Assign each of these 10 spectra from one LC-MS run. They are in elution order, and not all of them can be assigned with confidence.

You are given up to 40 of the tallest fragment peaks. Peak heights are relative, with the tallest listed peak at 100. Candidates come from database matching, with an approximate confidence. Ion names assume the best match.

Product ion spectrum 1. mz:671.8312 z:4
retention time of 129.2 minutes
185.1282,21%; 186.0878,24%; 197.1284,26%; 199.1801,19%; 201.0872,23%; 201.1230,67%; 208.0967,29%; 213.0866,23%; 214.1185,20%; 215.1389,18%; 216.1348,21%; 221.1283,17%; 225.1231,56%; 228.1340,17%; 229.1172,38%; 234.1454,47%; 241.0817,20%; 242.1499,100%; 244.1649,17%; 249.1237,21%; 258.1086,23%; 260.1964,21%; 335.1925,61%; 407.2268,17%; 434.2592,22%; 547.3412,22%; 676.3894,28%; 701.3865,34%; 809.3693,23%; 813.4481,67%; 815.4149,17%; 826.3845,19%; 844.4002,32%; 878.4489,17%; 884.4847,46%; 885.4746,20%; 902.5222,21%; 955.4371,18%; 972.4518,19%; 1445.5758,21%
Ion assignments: y2 +SK (234.1454), y3 +T (335.1925), y4 +V (434.2592), y5 +L (547.3412), y6 +E (676.3894), y7 +H (813.4481), y7²⁺ (407.2268), y8 +A (884.4847), b2 +LQ (242.1499), y2-H2O (216.1348), b2-NH3 (225.1231), b7-NH3 (826.3845), int LA (185.1282), int AN (186.0878), int EA (201.0872), int VT (201.1230), int DL (229.1172), int QE (258.1086)
Suggested sequence: LQEANMRLEQENDDLAHELVTSK selected as M+1
Confidence: 85%
Next best: none in contention

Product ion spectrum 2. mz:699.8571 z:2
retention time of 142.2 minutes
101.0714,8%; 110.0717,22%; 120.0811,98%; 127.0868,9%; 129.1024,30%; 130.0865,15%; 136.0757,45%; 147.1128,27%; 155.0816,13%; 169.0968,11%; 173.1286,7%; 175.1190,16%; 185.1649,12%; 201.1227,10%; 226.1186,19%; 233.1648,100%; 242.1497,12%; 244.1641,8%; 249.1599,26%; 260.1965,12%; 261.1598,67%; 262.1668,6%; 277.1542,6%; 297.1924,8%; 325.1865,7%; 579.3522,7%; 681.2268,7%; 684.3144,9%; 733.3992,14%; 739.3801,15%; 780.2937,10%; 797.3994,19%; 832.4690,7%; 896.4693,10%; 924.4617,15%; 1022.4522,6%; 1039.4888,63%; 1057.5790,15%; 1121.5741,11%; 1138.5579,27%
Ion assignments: y1 +K (147.1128), y2 +L (260.1965), y5 +GYV (579.3522), y6 +C(+57.02) (739.3801), y8 +GQ (924.4617), y9 +N(+0.98) (1039.4888), y10 +V (1138.5579), b2 +FL (261.1598), y1-H2O (129.1024), y1-NH3 (130.0865), a2 (233.1648), immonium Q (101.0714), immonium F (120.0811), immonium Y (136.0757)
Suggested sequence: FLVN(+0.98)GQC(+57.02)GYVLK
Confidence: 99%
Next best: none in contention
Error: -1.2 ppm
Likely co-fragmented peptide: YLGPAVLM(+15.99)QAYR (2+), giving y1 (175.1190), b2 (277.1542), y5 (684.3144), y6 (797.3994), y7 (896.4693), y10 (1121.5741)

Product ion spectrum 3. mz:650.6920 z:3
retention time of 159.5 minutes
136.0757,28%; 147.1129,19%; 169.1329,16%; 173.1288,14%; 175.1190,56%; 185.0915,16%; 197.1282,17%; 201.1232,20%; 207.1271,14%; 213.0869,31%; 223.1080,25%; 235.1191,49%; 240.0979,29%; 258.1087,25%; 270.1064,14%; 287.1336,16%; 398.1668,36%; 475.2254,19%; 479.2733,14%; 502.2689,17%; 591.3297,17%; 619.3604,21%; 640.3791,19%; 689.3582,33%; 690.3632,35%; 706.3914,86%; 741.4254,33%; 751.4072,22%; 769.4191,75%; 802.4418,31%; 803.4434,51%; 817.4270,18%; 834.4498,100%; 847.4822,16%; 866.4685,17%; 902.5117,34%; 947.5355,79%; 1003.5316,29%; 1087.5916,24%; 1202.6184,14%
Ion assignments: y1 +R (175.1190), y5 (619.3604), y6 +S (706.3914), y7 +Q (834.4498), y8 +L (947.5355), y10²⁺ +PH (591.3297), b2 +EQ (258.1087), b5 +LLR (640.3791), b6 +E (769.4191), b7 +P (866.4685), b8 +H (1003.5316), b8²⁺ (502.2689), y6-NH3 (689.3582), y7-NH3 (817.4270), b2-H2O (240.0979), b6-H2O (751.4072), a6 (741.4254), int LS-CO (173.1288), int LS (201.1232), int PH (235.1191)
Suggested sequence: EQLLREPHLQSMLSLR
Confidence: 99%
Next best: none in contention
Error: +1.3 ppm

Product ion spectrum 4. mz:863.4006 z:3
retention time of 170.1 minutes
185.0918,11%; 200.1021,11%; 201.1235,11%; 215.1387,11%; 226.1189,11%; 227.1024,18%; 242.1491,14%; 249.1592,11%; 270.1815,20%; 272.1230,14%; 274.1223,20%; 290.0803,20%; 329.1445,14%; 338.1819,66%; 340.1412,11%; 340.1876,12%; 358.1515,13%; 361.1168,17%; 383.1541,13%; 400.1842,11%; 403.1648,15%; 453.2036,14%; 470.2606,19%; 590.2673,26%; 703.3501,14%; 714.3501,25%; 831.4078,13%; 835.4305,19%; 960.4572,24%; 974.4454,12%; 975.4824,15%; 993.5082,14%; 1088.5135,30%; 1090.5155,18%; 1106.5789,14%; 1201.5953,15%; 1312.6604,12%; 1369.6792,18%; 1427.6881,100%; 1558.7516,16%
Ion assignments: y2 +YR (338.1819), y3 +D (453.2036), y4 +H (590.2673), y5 +I (703.3501), y6 +Q (831.4078), y7 +E (960.4572), y8 +Q (1088.5135), y9 +I (1201.5953), y11 +PE (1427.6881), y11²⁺ (714.3501), b3 +GVL (270.1815), int AQ (200.1021), int PE (227.1024), int IQ (242.1491), int EAA (272.1230), int LC(+57.02) (274.1223), int C(+57.02)E (290.0803), int EAQ (329.1445), int PEI (340.1876), int C(+57.02)EA (361.1168), int AQEA (400.1842), int LC(+57.02)E (403.1648)
Suggested sequence: GVLC(+57.02)EAQEAAMPEIQEQIHDYR selected as M+1
Confidence: 75%
Next best: GVLC(+57.02)EAQ(+0.98)EAAMPEIQEQIHDYR (15%)
The extra dalton could be deamidation or an isotope peak.

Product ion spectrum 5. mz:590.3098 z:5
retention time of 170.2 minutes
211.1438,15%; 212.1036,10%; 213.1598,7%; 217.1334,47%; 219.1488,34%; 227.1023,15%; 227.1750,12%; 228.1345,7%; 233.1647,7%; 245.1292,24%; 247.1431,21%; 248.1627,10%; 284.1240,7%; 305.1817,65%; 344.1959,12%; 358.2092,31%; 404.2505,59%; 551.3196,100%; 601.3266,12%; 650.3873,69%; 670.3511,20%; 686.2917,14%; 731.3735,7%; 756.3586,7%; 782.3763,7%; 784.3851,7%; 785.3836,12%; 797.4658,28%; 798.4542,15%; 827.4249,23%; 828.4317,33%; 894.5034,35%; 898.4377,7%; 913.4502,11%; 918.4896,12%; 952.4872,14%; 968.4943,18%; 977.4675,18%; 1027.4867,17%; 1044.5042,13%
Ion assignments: y2 +TK (248.1627), y3 +G (305.1817), y4 +V (404.2505), y5 +F (551.3196), y6 +V (650.3873), y7 +F (797.4658), y8 +P (894.5034), b6 (670.3511), b7 +N (784.3851), b8 +E (913.4502), b9 +N (1027.4867), b17²⁺ (977.4675), int LP (211.1438), int PF-CO (217.1334), int FV-CO (219.1488), int PF (245.1292), int FV (247.1431), int VPF (344.1959), int PREDGM (686.2917), b7 M+1 (785.3836)
Suggested sequence: VRIEGDNENKLPREDGMVPFVFVGTK selected as M+1
Confidence: 90%
Next best: none in contention

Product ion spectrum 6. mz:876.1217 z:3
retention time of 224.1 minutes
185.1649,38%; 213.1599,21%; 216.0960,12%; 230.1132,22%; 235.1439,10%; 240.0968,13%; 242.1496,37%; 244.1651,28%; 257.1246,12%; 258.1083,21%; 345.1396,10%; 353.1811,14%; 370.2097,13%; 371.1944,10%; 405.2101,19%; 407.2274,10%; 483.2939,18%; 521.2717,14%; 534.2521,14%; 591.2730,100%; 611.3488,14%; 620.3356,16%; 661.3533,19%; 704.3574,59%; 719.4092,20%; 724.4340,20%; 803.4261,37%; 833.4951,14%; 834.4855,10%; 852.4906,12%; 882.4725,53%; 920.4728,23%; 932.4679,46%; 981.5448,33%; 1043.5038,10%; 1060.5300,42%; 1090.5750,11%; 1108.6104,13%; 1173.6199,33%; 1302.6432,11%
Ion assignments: y3 +TER (405.2101), y4 +E (534.2521), y5 +G (591.2730), y6 +L (704.3574), y7 +V (803.4261), y8 +E (932.4679), y9 +Q (1060.5300), y10 +L (1173.6199), y11 +E (1302.6432), b3 +LGA (242.1496), b5 +LQ (483.2939), b6 +Q (611.3488), b7 +L (724.4340), b8 +Q (852.4906), b10 +QQ (1108.6104), y9-NH3 (1043.5038), b8-H2O (834.4855), int VL-CO (185.1649), int VL (213.1599), int QS (216.0960), int QE-CO (230.1132), int QE-H2O (240.0968), int QQ (257.1246), int QE (258.1083), int SQE (345.1396), int QEL-H2O (353.1811), int LQQ (370.2097), int QEL (371.1944)
Suggested sequence: LGALQQLQQQSQELQEVLGETER selected as M+1
Confidence: 90%
Next best: none in contention

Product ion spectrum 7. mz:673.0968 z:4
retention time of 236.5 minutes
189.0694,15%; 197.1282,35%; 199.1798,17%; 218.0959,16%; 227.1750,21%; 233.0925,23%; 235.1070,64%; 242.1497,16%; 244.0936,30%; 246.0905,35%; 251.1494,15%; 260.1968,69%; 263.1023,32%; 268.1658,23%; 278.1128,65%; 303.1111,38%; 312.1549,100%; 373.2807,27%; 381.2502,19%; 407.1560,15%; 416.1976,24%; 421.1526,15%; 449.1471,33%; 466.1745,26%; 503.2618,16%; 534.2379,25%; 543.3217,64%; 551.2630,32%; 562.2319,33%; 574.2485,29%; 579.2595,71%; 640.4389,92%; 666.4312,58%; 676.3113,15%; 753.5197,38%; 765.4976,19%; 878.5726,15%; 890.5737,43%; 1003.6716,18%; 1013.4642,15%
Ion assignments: y2 +LK (260.1968), y3 +I (373.2807), y6 +PAV (640.4389), y7 +L (753.5197), y8 +H (890.5737), y9 +L (1003.6716), b2 +YN (278.1128), b4 +MG (466.1745), b5 +L (579.2595), b6 +P (676.3113), b4-NH3 (449.1471), b5-NH3 (562.2319), a5 (551.2630), int GLP (268.1658), int NMG (303.1111), int PVD (312.1549), int LPAV (381.2502), int DQY (407.1560), int NMGL (416.1976), int PVDFD (574.2485)
Suggested sequence: YNMGLPVDFDQYNELHLPAVILK
Confidence: 90%
Next best: none in contention
Error: -1.5 ppm

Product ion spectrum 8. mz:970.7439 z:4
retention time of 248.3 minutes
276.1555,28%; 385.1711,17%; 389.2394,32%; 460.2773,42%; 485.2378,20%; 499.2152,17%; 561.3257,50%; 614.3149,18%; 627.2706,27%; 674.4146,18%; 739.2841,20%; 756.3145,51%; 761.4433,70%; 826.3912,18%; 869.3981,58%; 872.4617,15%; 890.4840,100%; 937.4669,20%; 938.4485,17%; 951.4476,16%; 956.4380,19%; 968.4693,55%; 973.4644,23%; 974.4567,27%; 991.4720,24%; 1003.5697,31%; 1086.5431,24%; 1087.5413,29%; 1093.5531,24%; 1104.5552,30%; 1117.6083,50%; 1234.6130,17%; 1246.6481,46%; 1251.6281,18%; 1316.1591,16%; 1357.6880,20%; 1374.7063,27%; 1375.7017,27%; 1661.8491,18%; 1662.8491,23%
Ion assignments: y2 +EK (276.1555), y3 +L (389.2394), y4 +A (460.2773), y5 +T (561.3257), y6 +L (674.4146), y7 +S (761.4433), y8 +E (890.4840), y9 +L (1003.5697), y10 +N (1117.6083), y11 +E (1246.6481), y12 +Q (1374.7063), y15 +SSL (1661.8491), b6 (614.3149), b9 +ETF (991.4720), b10 +L (1104.5552), b11 +F (1251.6281), y8-H2O (872.4617), y12-NH3 (1357.6880), b8-H2O (826.3912), b9-H2O (973.4644), b9-NH3 (974.4567), b10-H2O (1086.5431), b10-NH3 (1087.5413), b11-NH3 (1234.6130), int PGTE (385.1711), int NQEL (485.2378), int PGTEN (499.2152), int PGTENQ (627.2706), y12 M+1 (1375.7017), y15 M+1 (1662.8491)
Suggested sequence: SLEGNLETFLFPGTENQELVSSLQENLESLTALEK
Confidence: 90%
Next best: none in contention
Error: +3.9 ppm

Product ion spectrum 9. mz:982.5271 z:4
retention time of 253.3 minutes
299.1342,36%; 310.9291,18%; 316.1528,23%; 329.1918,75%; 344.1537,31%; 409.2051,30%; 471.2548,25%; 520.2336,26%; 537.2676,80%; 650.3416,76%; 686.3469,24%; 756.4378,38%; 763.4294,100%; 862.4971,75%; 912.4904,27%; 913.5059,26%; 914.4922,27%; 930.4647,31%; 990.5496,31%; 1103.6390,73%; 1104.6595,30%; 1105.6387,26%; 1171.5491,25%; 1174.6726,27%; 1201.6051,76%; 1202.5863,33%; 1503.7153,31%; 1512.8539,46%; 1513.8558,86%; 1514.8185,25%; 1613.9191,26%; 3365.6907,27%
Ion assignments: y3 +FDK (409.2051), y4 +Q (537.2676), y5 +L (650.3416), y6 +L (763.4294), y7 +V (862.4971), y8 +Q (990.5496), y9 +L (1103.6390), y10 +A (1174.6726), y13 +PQL (1512.8539), y14 +T (1613.9191), y4-NH3 (520.2336), b3-H2O (299.1342), int QSQ (344.1537), int QQIT (471.2548), y13 M+1 (1513.8558)
Suggested sequence: NTTLGNSLQESLDELIQSQQITPQLALQVLLQFDK selected as M+1
Confidence: 85%
Next best: none in contention

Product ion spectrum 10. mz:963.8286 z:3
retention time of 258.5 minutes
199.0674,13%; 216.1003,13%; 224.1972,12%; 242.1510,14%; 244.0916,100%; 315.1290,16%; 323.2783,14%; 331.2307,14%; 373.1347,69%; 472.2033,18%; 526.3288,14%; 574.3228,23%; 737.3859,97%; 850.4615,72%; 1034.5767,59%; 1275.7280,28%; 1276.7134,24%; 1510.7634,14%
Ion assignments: y3 +ALK (331.2307), y5 +NE (574.3228), y6 +Y (737.3859), y7 +I (850.4615), y9 +AL (1034.5767), y12 +GAL (1275.7280), b2 +DQ (244.0916), b3 +E (373.1347), b4 +V (472.2033), a2 (216.1003), int LGA (242.1510), int NEA (315.1290)
Suggested sequence: DQEVNFQEYVTFLGALALIYNEALK selected as M+1
Confidence: 85%
Next best: none in contention

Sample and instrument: The sample was taken from Homo sapiens. Experimental condition: material: cell line; strain: OVKATE. Proteolytic enzyme: trypsin. Fragment ions were generated by HCD.